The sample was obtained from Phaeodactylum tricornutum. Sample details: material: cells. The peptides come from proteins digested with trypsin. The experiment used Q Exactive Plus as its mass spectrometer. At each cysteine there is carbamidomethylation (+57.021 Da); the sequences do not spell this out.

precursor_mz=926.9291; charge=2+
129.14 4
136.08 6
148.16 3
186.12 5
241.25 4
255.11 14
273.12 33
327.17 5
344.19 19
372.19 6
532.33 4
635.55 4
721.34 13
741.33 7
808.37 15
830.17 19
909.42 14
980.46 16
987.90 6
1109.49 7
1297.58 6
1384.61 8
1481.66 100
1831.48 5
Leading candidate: QSGVYRDAAQSEEAGER
Reliability: 0.60
Lower-ranked matches: something unlisted, 0.40
Observed mass: 1851.844 Da
What each peak is:
129.14 4 unassigned
136.08 6 Y immonium
148.16 3 unassigned
186.12 5 unassigned
241.25 4 unassigned
255.11 14 b3-H2O
273.12 33 b3
327.17 5 unassigned
344.19 19 a4
372.19 6 b4
532.33 4 unassigned
635.55 4 unassigned
721.34 13 unassigned
741.33 7 y13^2+
808.37 15 unassigned
830.17 19 unassigned
909.42 14 unassigned
980.46 16 unassigned
987.90 6 unassigned
1109.49 7 unassigned
1297.58 6 unassigned
1384.61 8 unassigned
1481.66 100 y13
1831.48 5 unassigned